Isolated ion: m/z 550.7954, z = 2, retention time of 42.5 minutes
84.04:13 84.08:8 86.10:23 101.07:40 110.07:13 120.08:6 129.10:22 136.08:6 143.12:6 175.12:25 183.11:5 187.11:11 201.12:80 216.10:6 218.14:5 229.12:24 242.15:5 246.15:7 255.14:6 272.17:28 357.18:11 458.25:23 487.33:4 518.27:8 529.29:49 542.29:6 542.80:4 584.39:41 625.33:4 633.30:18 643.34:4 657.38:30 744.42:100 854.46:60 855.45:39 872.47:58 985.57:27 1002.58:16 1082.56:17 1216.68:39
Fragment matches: y1 +R 175.12 | y2 +P 272.17 | y3 +W 458.25 | y4 +A 529.29 | y5 +K 657.38 | y6 +S 744.42 | y7 +Q 872.47 | y8 +L 985.57 | b2 +DL 229.12 | b3 +Q 357.18 | b6 +SKA 643.34 | y2-NH3 255.14 | y7-H2O 854.46 | y7-NH3 855.45 | b6-H2O 625.33 | a2 201.12 | parent-NH3 2+ 542.29 | QS internal 216.10 | LQ internal 242.15 | imm(Q-NH3) 84.04 | imm(K-NH3) 84.08 | imm(L/I) 86.10 | imm(Q) 101.07
Peptide: DLQSKAWPR
How sure: high, 99%
Elemental formula: C49H77N15O14
Precursor mass error: -1.1 ppm
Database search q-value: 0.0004
Organism: Homo sapiens
Measured neutral mass: 1099.576 Da
Residues the ladder does not order: none

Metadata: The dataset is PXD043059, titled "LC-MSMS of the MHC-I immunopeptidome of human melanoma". The analysed material came from Homo sapiens. Recorded for this sample: extract: MHC class I immunoprecipitated peptides. Digestion protocol: none (no protease). Acquisition was done on orbitrap.